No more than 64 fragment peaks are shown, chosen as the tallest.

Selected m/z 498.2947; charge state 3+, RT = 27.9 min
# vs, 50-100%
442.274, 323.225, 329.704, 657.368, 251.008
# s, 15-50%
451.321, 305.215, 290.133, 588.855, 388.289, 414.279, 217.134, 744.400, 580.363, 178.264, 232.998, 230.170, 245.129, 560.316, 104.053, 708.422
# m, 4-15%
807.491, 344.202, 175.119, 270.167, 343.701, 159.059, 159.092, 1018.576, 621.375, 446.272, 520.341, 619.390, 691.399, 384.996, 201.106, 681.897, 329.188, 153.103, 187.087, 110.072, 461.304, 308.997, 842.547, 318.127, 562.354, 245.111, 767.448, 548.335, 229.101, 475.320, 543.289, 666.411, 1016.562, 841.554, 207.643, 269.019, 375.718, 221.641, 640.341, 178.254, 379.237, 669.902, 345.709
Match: [TMTpro]-HPFVQEK[TMTpro] - strong
Formula: C57[13C]14H111N13[15N]4O17
Matched intensity: 29%
Bonds covered: 6 of 6
Observed mass: 1491.862 Da
Stretches of unproven order: none
Peak annotations: {"H immonium": 110.072, "b1^2": 221.641, "b2^2": 270.167, "whole tag": 305.215, "b3^2": 343.701, "y3-H2O^2": 345.709, "a1": 414.279, "b1": 442.274, "y1": 451.321, "y2-H2O": 562.354, "y2": 580.363, "y3-NH3": 691.399, "y3": 708.422, "b4-H2O": 767.448, "y4": 807.491}

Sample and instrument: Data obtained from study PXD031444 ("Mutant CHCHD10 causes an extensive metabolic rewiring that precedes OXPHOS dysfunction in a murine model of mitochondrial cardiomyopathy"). The sample is from Mus musculus. Recorded for this sample: material: heart. The proteins underwent trypsin digestion. The instrument in this experiment was Orbitrap Fusion Lumos; ions were fragmented by HCD.